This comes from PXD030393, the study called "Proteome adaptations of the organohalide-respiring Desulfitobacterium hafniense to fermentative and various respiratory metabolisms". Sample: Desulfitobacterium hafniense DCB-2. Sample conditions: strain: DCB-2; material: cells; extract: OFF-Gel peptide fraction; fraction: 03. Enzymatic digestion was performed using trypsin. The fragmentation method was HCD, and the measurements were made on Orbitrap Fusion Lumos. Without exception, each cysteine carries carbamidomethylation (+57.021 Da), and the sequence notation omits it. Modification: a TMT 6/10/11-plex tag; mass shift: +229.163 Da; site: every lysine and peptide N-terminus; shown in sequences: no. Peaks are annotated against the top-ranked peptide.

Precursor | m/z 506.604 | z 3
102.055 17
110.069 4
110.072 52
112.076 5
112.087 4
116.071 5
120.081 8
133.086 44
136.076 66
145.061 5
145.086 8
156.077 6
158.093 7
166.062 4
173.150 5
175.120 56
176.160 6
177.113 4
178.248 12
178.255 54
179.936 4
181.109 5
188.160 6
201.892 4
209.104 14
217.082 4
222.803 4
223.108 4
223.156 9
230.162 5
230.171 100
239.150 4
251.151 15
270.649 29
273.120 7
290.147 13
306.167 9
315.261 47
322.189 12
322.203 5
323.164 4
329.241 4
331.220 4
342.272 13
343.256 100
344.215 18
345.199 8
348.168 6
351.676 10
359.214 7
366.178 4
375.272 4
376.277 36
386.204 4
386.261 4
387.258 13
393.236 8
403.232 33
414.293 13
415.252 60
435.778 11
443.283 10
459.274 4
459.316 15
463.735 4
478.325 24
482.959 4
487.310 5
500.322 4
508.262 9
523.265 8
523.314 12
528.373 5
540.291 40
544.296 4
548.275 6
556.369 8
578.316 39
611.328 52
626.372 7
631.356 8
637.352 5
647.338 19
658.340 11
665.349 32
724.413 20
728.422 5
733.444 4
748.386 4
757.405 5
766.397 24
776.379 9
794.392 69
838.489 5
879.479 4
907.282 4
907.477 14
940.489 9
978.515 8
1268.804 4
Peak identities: 230.171 = intact tag; 794.392 = b5; 136.076 = Imm-Y; 415.252 = b2; 175.120 = y1; 611.328 = y5; 110.072 = Imm-H; 540.291 = y4; 578.316 = b3; 403.232 = y3; 665.349 = b4; 270.649 = y4²⁺; 766.397 = a5; 724.413 = y6; 647.338 = b4-H2O; 344.215 = b1; 102.055 = Imm-E; 251.151 = internal HL; 209.104 = internal AH; 907.477 = b6; 387.258 = a2; 290.147 = y2; 322.189 = internal LAH; 306.167 = y5²⁺; 940.489 = y8; 776.379 = b5-H2O; 223.156 = internal HL-CO; 978.515 = b7; 523.265 = y4-NH3; 273.120 = y2-NH3; 158.093 = y1-NH3; 181.109 = internal AH-CO; 637.352 = a4; 386.204 = y3-NH3; 879.479 = a6; 366.178 = internal HLD; 217.082 = internal SE; 112.087 = Imm-R-NH3
Ranking:
- NAYSELAHLDR (99%)
Explained intensity: 58% | Bonds covered: 10 of 10 | Precursor neutral mass: 1516.790 Da